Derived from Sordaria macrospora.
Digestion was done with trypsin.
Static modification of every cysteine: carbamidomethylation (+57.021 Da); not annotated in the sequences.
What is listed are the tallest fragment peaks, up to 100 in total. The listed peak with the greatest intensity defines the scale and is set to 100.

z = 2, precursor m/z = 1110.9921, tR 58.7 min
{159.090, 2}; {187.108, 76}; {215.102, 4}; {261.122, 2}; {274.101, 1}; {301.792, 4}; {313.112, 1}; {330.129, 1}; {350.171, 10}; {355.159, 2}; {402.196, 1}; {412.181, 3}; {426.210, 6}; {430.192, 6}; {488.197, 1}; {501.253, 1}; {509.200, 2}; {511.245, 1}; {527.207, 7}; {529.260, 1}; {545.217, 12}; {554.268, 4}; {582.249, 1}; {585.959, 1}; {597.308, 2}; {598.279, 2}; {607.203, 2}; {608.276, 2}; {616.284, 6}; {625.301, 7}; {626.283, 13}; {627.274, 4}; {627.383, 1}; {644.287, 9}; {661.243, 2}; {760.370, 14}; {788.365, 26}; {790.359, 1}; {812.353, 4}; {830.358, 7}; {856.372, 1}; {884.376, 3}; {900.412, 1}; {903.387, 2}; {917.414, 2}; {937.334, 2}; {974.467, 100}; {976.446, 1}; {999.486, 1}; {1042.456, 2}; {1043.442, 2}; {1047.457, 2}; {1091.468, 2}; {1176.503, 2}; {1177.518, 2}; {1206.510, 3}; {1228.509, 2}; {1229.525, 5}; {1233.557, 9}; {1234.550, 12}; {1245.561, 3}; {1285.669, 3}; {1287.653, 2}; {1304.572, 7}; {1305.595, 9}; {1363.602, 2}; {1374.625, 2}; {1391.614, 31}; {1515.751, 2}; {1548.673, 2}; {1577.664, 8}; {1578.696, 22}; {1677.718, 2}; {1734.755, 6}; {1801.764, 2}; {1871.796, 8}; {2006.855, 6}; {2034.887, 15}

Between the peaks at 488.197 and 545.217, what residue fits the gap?
Peak-to-peak difference 57.020; matches glycine (G), residue mass 57.021.

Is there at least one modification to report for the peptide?
No modification to report.

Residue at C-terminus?
Alanine, i.e. A.

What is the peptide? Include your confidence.
- DVDGTGVWSAGSDPRGDGAAYPA [high]

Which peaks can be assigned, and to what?
immonium W = 159.090 | y2+ = 187.108 | b2+ = 215.102 | int. YP = 261.122 | int. DGT = 274.101 | b3+ = 330.129 | y3+ = 350.171 | int. DPRG = 426.210 | b5+ = 488.197 | b6-H2O+ = 527.207 | b6+ = 545.217 | int. PRGDGA = 554.268 | y13-H2O++ = 608.276 | b7-H2O+ = 626.283 | b7+ = 644.287 | b8-H2O+ = 812.353 | b8+ = 830.358 | b18-H2O++ = 856.372 | y10+ = 974.467 | y13+ = 1233.557 | y13+ isotope = 1234.550 | y14+ = 1304.572 | y15+ = 1391.614 | b20+ = 1871.796 | y21+ = 2006.855 | b21+ = 2034.887

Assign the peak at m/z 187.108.
The peak at m/z 187.108 is y2+: the last 2 residues (PA), charge 1+.

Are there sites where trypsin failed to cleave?
n = 1; after R15.